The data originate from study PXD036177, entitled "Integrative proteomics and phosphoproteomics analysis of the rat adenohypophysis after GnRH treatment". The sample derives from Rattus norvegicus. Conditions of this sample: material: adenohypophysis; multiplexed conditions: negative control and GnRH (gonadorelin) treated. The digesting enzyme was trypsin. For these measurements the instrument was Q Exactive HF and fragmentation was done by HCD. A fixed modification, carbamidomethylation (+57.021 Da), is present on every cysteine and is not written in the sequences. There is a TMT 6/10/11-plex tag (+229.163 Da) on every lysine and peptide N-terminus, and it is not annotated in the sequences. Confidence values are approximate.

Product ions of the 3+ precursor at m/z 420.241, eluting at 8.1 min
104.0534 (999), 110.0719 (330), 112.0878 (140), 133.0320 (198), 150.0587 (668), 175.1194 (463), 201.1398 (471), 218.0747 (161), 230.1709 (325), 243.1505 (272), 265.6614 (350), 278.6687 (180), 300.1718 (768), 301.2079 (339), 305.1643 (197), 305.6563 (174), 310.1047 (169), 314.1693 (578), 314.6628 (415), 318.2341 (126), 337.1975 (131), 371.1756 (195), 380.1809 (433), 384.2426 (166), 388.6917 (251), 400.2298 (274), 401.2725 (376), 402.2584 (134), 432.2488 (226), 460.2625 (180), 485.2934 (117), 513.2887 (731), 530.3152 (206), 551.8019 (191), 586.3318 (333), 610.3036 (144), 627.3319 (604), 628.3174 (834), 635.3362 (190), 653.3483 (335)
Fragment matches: immonium R-NH3 112.09, y1+ 175.12, cleaved tag 230.17, b4++ 337.20, y7++ 400.23, b2+ 460.26, y5+ 586.33
Candidate: TEGRPTVNR [35%]; else TEGRPSVQR [25%]
More than one sequence is compatible with the scan.
Observed mass: 1257.701 Da